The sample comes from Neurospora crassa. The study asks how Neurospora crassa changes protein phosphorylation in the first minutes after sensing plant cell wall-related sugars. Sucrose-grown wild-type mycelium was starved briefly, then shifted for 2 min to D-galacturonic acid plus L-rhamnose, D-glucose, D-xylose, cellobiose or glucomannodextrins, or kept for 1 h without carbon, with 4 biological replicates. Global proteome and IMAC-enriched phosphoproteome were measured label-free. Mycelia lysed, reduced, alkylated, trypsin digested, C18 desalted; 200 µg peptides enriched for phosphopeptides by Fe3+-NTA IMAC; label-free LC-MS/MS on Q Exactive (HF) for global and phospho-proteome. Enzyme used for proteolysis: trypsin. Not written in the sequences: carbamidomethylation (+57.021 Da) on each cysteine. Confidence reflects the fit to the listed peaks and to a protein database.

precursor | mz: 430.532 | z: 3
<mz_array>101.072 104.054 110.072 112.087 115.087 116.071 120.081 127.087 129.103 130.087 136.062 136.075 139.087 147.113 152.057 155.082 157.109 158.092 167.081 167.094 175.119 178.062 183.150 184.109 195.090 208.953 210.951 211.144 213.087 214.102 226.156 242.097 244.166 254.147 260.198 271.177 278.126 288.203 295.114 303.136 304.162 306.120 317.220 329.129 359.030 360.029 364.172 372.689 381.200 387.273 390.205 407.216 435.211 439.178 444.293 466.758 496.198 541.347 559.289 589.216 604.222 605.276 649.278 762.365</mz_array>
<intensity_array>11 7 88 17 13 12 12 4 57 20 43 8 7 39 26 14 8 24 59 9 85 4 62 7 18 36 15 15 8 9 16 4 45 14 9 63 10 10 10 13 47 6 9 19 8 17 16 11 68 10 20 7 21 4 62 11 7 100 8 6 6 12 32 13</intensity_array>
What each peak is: a1 (101.072) | Imm-M (104.054) | Imm-H (110.072) | Imm-R-NH3 (112.087) | y1-H2O (157.109) | y1-NH3 (158.092) | y1 (175.119) | b2-H2O (242.097) | y5²⁺ (271.177) | y2 (288.203) | b3-H3PO4 (329.129) | y3 (387.273) | y4 (444.293) | y9-H3PO4²⁺ (466.758) | y5 (541.347)
Assignment: QMS(+79.97)QGHPGVIR (confidence 0.99)
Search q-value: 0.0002
Organism: Neurospora crassa
Measured neutral mass: 1288.574 Da
Stretches of unproven order: Q1-H6